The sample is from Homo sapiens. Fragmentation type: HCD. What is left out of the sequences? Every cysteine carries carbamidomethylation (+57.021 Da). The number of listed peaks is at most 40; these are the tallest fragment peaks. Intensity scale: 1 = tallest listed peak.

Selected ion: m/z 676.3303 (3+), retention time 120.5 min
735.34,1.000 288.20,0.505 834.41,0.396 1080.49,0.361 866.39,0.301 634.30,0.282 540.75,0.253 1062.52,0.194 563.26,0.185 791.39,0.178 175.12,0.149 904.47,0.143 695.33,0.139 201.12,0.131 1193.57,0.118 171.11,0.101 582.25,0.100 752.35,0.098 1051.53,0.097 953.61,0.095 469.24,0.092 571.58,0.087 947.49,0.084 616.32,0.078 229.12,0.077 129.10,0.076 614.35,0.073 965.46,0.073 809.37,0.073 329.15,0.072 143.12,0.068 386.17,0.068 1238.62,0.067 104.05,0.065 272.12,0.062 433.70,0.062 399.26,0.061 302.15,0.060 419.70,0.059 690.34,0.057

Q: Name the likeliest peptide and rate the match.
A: AVHGGCIGGGVDLVTACDIR
Probability correct: 99%

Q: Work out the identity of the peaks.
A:
m/z 143.12: a2+
m/z 171.11: b2+
m/z 175.12: y1+
m/z 201.12: internal VT
m/z 229.12: internal DL
m/z 272.12: internal GVD
m/z 288.20: y2+
m/z 329.15: internal GGVD
m/z 433.70: b10++
m/z 540.75: b12++
m/z 563.26: y4+
m/z 582.25: b6+
m/z 634.30: y5+
m/z 695.33: b7+
m/z 735.34: y6+
m/z 752.35: b8+
m/z 809.37: b9+
m/z 834.41: y7+
m/z 866.39: b10+
m/z 947.49: y8+
m/z 965.46: b11+
m/z 1062.52: y9+
m/z 1080.49: b12+
m/z 1193.57: b13+